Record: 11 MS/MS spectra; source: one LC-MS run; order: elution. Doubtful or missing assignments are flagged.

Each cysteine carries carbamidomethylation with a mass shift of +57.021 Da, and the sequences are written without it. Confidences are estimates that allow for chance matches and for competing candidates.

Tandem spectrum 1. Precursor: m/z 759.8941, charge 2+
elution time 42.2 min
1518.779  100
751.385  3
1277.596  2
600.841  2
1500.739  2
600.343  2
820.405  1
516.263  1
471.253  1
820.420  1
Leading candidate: KLNN(deam)DIELTNSTR
Reliability: 50%
Alternatives: KLN(deam)NDIELTNSTR - 30%; none of these - 20%
The fragments leave the site open.
Peaks accounted for for the leading candidate: 820.420 y7; 1277.596 y11; 471.253 b4; 516.263 y9-17^2+; 751.385 precursor-17^2+; 1518.779 precursor

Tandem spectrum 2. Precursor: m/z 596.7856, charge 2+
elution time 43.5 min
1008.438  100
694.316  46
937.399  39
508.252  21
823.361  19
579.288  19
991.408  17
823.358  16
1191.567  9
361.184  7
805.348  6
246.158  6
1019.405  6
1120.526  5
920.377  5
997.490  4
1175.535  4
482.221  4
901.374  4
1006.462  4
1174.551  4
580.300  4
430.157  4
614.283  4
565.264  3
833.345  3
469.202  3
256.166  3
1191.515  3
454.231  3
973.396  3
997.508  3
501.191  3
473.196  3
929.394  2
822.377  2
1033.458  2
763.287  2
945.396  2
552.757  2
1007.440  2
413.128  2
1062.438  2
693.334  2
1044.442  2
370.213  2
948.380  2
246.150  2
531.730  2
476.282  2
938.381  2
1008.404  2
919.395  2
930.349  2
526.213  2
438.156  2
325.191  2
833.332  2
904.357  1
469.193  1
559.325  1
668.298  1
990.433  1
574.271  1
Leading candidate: AIANEDAFN(deam)AR
Reliability: 99%
Calculated monoisotopic mass: 1191.5520 Da
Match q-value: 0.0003
Peaks accounted for: 246.158 y2; 361.184 y3; 508.252 y4; 579.288 y5; 694.316 y6; 823.358 y7; 937.399 y8; 469.202 y8^2+; 1008.438 y9; 256.166 b3; 370.213 b4; 614.283 b6; 805.348 y7-18; 919.395 y8-18; 920.377 y8-17; 990.433 y9-18; 991.408 y9-17; 552.757 y10-17^2+; 482.221 b5-17; 929.394 b9-18; 430.157 ANED internal

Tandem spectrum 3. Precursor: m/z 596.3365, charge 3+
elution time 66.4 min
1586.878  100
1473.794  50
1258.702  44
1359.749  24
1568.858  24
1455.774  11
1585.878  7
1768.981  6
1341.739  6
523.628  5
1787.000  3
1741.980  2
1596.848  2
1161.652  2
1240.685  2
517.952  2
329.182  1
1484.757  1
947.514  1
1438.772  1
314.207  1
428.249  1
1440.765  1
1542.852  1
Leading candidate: SILNTPTLTIRN(deam)DVTK
Reliability: 80%
Alternatives: none of these - 20%
Peaks accounted for: 947.514 y8; 1161.652 y10; 1258.702 y11; 1359.749 y12; 1473.794 y13; 1586.878 y14; 314.207 b3; 428.249 b4; 1440.765 b13; 1240.685 y11-18; 1341.739 y12-18; 1455.774 y13-18; 1568.858 y14-18; 1787.000 precursor; 329.182 LNT internal

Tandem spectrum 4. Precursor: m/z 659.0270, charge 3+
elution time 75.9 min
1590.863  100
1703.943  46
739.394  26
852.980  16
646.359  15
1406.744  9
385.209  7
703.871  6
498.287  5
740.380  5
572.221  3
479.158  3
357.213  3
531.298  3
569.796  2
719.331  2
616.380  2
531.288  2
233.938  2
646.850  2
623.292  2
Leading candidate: N(deam)GVIIADNRPSFSLTITR
Reliability: 60%
Alternatives: none of these - 40%
Peaks accounted for: 646.359 y11^2+; 1406.744 y12; 703.871 y12^2+; 739.394 y13^2+; 1590.863 y14; 1703.943 y15; 385.209 b4; 498.287 b5; 569.796 b11^2+; 357.213 a4

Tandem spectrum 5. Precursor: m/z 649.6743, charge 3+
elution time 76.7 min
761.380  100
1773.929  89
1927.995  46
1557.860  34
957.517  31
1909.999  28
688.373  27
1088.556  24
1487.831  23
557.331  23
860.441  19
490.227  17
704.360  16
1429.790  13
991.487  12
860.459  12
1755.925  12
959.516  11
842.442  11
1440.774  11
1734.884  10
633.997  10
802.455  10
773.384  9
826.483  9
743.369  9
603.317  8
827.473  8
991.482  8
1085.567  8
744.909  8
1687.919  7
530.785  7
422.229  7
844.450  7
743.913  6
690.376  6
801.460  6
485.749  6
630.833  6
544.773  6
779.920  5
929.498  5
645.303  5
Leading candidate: ATSEAGAKGLMQLMPEIAK via the M+1 peak
Reliability: 90%
Alternatives: ATSEAGAKGLMQ(deam)LMPEIAK - 5%
Deamidation and a 13C precursor both add about 1 Da.
Calculated monoisotopic mass: 1945.0013 Da
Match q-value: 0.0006
Peaks accounted for for the leading candidate: 557.331 y5; 688.373 y6; 801.460 y7; 530.785 y9^2+; 1429.790 y13; 743.913 y14^2+; 1557.860 y15; 1773.929 y17; 773.384 b9; 1755.925 y17-18

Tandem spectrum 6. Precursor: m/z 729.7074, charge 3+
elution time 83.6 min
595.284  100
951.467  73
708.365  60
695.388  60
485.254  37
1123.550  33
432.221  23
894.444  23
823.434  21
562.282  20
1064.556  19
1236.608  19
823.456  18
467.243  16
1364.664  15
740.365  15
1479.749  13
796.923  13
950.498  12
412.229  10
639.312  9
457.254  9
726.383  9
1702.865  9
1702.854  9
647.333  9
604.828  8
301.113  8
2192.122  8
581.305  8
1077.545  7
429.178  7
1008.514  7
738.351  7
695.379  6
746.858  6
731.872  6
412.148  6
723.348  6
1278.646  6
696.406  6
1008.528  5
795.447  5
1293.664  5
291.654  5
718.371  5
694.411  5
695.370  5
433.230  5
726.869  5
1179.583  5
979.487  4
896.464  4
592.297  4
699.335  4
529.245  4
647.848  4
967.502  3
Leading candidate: HISFPIQQGDIGWIYAADR
Reliability: 99%
Calculated monoisotopic mass: 2186.0909 Da
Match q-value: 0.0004
Peaks accounted for: 432.221 y4; 595.284 y5; 708.365 y6; 894.444 y7; 951.467 y8; 1064.556 y9; 1179.583 y10; 1236.608 y11; 1364.664 y12; 746.858 y13^2+; 1702.854 y15; 485.254 b4; 291.654 b5^2+; 695.388 b6; 823.456 b7; 412.229 b7^2+; 1008.528 b9; 1123.550 b10; 562.282 b10^2+; 1293.664 b12; 647.333 b12^2+; 1479.749 b13; 740.365 b13^2+; 796.923 b14^2+; 738.351 y13-17^2+; 467.243 b4-18; 731.872 b13-17^2+; 457.254 a4; 795.447 a7; 301.113 QGD internal; 639.312 PIQQGD internal

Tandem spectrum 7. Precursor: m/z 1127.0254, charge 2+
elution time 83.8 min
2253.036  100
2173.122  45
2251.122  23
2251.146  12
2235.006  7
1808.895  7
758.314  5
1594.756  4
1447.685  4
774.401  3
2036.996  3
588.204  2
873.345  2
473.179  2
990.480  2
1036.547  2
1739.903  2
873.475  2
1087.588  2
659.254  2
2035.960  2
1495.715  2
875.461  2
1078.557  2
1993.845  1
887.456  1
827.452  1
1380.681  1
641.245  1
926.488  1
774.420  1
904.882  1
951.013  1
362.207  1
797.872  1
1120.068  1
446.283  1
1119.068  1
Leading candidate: CGGPTDAVDMNVYANEIWLK
Reliability: 90%
Calculated monoisotopic mass: 2252.0242 Da
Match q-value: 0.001
Peaks accounted for: 446.283 y3; 873.475 y7; 1036.547 y8; 1380.681 y11; 1495.715 y12; 2035.960 y18; 473.179 b5; 588.204 b6; 659.254 b7; 758.314 b8; 873.345 b9; 1993.845 b18; 641.245 b7-18; 2253.036 precursor

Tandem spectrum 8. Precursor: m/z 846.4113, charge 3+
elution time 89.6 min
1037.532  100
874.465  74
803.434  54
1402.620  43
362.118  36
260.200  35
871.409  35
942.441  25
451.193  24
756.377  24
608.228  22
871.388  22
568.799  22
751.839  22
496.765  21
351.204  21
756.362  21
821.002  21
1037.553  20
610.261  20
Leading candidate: GILCGGPTDAVDMNVYAN(deam)EIWLK
Reliability: 85%
Alternatives: none of these - 15%
Calculated monoisotopic mass: 2536.1978 Da
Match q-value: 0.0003
Peaks accounted for: 260.200 y2; 803.434 y6; 874.465 y7; 1037.532 y8; 568.799 y9^2+; 756.377 b8; 871.388 b9; 942.441 b10

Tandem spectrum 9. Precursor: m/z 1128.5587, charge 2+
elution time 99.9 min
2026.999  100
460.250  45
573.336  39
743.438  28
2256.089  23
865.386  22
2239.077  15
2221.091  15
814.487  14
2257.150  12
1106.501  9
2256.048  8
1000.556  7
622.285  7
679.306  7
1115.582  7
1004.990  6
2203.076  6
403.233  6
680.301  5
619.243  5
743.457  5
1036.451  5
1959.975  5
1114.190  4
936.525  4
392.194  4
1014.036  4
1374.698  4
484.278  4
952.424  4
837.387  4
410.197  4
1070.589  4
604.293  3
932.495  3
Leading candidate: QTPPSQGWSTADWAGIIGDIR
Reliability: 90%
Calculated monoisotopic mass: 2255.0971 Da
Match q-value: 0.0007
Peaks accounted for: 403.233 y3; 460.250 y4; 573.336 y5; 743.438 y7; 814.487 y8; 1000.556 y9; 1115.582 y10; 1374.698 y13; 2026.999 y19; 1004.990 y19-18^2+; 622.285 b6-17; 679.306 b7-17; 865.386 b8-17; 952.424 b9-17; 2256.089 precursor

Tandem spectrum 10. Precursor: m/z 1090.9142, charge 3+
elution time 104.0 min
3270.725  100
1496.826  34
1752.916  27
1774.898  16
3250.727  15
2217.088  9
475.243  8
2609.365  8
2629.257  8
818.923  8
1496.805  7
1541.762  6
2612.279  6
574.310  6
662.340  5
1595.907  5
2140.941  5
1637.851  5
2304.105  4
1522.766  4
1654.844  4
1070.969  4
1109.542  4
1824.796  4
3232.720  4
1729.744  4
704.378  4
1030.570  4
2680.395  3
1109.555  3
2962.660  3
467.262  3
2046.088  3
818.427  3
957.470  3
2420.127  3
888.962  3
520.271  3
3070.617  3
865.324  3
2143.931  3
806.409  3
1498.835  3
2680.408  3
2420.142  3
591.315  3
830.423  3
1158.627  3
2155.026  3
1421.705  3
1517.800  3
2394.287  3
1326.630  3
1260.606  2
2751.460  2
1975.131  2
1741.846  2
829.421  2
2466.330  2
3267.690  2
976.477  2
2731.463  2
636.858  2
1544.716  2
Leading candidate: unidentified

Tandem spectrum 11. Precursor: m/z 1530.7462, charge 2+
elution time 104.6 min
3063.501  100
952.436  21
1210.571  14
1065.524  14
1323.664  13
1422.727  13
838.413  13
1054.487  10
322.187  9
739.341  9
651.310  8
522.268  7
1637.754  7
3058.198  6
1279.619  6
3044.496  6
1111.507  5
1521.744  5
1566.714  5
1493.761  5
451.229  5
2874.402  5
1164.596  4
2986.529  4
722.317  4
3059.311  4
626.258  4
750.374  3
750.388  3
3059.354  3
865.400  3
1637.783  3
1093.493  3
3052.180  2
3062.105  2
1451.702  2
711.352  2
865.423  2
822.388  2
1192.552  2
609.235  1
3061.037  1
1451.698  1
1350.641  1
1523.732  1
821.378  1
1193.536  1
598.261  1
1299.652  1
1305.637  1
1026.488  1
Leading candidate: ANYNYIVDTGVIVADTADVLSDVEAEFR via the M+1 peak
Reliability: 99%
Calculated monoisotopic mass: 3058.4771 Da
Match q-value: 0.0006
Peaks accounted for: 322.187 y2; 451.229 y3; 522.268 y4; 651.310 y5; 750.374 y6; 865.400 y7; 952.436 y8; 1065.524 y9; 1164.596 y10; 1279.619 y11; 1350.641 y12; 1451.702 y13; 1566.714 y14; 1637.754 y15; 2874.402 y26; 626.258 b5; 739.341 b6; 838.413 b7; 1054.487 b9; 1111.507 b10; 1210.571 b11; 1323.664 b12; 1422.727 b13; 1493.761 b14; 609.235 b5-17; 722.317 b6-17; 821.378 b7-17; 1093.493 b10-18; 1192.552 b11-18; 1193.536 b11-17; 1305.637 b12-18; 598.261 a5; 1026.488 a9; 1521.744 precursor-17^2+; 822.388 b7-17 isotope

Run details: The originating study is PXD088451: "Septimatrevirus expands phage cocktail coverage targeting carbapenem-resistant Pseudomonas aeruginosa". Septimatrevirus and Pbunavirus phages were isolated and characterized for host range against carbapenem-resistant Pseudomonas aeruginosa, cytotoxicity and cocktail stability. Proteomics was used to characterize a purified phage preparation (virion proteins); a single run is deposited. Enzymatic digestion was performed using trypsin. Tandem mass spectra were obtained on timsTOF HT.